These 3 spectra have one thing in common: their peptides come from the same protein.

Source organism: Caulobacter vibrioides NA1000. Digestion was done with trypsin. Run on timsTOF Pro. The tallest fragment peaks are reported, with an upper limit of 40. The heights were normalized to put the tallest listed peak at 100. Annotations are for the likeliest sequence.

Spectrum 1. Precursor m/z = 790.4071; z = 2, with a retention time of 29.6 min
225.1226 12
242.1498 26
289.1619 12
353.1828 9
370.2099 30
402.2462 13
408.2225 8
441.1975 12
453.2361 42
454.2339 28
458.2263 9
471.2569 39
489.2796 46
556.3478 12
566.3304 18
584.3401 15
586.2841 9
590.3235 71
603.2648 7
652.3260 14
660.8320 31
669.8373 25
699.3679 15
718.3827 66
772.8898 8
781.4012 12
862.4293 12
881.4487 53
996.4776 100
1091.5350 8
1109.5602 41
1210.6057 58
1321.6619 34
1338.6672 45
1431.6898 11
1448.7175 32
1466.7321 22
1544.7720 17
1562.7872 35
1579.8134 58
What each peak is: 289.1619 -> y2 +NR, 402.2462 -> y3 +L, 489.2796 -> y4 +S, 590.3235 -> y5 +T, 718.3827 -> y6 +Q, 881.4487 -> y7 +Y, 996.4776 -> y8 +D, 1109.5602 -> y9 +L, 1210.6057 -> y10 +T, 1338.6672 -> y11 +Q, 669.8373 -> y11^2, 1466.7321 -> y12 +Q, 242.1498 -> b2 +LQ, 370.2099 -> b3 +Q, 471.2569 -> b4 +T, 584.3401 -> b5 +L, 699.3679 -> b6 +D, 862.4293 -> b7 +Y, 1091.5350 -> b9 +QT, 660.8320 -> y11-18^2, 1448.7175 -> y12-18, 225.1226 -> b2-17, 353.1828 -> b3-17, 454.2339 -> b4-17, 566.3304 -> b5-18, 556.3478 -> a5, 781.4012 -> p-18^2, 1579.8134 -> p, 458.2263 -> internal QTLD
Rank 1: LQQTLDYQTSLNR
P(correct): 0.99
Also possible: nothing close

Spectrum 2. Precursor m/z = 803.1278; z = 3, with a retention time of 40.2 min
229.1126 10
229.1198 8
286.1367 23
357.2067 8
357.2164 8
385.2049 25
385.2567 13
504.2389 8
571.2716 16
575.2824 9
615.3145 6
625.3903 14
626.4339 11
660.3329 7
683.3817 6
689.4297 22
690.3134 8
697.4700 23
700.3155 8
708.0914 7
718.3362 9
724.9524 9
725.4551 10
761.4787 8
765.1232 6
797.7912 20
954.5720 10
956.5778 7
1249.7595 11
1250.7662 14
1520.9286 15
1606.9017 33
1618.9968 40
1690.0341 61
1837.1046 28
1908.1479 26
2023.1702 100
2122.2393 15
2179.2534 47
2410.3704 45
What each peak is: 385.2567 -> y3 +PIR, 626.4339 -> y5 +LK, 697.4700 -> y6 +A, 1249.7595 -> y12, 625.3903 -> y12^2, 689.4297 -> y13^2 +K, 724.9524 -> y14^2 +A, 1618.9968 -> y16 +VA, 1690.0341 -> y17 +A, 1837.1046 -> y18 +F, 1908.1479 -> y19 +A, 954.5720 -> y19^2, 2023.1702 -> y20 +D, 2122.2393 -> y21 +V, 2179.2534 -> y22 +G, 229.1198 -> b2 +DL, 286.1367 -> b3 +G, 385.2049 -> b4 +V, 571.2716 -> b6 +DA, 718.3362 -> b7 +F, 725.4551 -> y14^2 M+1, 1250.7662 -> y12 M+1
Rank 1: DLGVDAFAVAAKPSGPTIALKPIR
P(correct): 0.99
Also possible: nothing close

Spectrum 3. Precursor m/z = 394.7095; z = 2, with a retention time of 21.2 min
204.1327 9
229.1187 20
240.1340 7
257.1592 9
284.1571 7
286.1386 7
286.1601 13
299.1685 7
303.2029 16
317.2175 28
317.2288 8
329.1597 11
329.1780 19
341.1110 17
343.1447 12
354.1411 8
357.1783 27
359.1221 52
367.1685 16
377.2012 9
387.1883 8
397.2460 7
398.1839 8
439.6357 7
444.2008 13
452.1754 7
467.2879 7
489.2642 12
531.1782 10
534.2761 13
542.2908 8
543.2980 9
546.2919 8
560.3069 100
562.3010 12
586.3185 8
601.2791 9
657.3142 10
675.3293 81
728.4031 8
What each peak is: 204.1327 -> y2 +GK, 317.2175 -> y3 +I, 489.2642 -> y5 +GD, 560.3069 -> y6 +A, 675.3293 -> y7 +D, 229.1187 -> b2 +LD, 357.1783 -> b4 +AG, 542.2908 -> y6-18, 657.3142 -> y7-18, 329.1597 -> y7-18^2, 286.1386 -> internal GDI
Rank 1: LDAGDIGK
P(correct): 0.99
Also possible: nothing close

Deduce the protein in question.
M14 peptidase-family protein (CCNA_01036, A0A0H3C6B8).

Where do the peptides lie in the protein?
LQQTLDYQTSLNR (386-398), DLGVDAFAVAAKPSGPTIALKPIR (667-690), LDAGDIGK (725-732).

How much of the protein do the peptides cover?
The protein has 949 residues and they cover 45 of them (5%).